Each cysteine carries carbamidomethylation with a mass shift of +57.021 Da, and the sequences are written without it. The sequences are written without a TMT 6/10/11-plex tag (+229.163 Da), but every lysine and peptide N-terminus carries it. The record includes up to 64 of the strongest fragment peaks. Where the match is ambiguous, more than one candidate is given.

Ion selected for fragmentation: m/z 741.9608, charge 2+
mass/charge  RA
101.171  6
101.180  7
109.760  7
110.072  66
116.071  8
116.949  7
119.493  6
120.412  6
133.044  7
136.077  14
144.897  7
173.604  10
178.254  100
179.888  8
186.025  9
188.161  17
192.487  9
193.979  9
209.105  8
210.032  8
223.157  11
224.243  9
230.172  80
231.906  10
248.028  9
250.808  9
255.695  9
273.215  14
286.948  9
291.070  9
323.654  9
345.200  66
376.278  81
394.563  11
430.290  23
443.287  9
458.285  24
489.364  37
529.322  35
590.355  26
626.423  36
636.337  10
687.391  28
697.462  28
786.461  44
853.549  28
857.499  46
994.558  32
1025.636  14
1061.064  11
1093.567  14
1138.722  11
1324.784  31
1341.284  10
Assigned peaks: y1 = 376.278; intact tag = 230.172; b1 = 345.200; imm. H = 110.072; b7 = 857.499; b6 = 786.461; y2 = 489.364; y3 = 626.423; b3 = 529.322; b8 = 994.558; b5 = 687.391; y4 = 697.462; y6 = 853.549; b2 = 458.285; a2 = 430.290; y8 = 1025.636; y9 = 1138.722; internal AH = 209.105
Hits:
- N(deam)IATGVAHIK - 0.99
Modified residues: deamidation on N1
Elemental formula: C61[13C]8H117N15[15N]2O18
Monoisotopic mass: 1481.8972 Da
Precursor mass error: +6.7 ppm
Matched intensity: 60%
Source protein: Small ribosomal subunit protein uS11 (rpsK, B8G1Z2)
Position in protein: 15-24
Protein's organism: Desulfitobacterium hafniense

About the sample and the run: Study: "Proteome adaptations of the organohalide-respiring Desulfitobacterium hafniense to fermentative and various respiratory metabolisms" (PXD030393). The specimen is from Desulfitobacterium hafniense DCB-2. Experimental condition: strain: DCB-2; material: cells; extract: OFF-Gel peptide fraction; fraction: 09. The enzyme used for digestion was trypsin. Instrument = Orbitrap Fusion Lumos; fragmentation = HCD.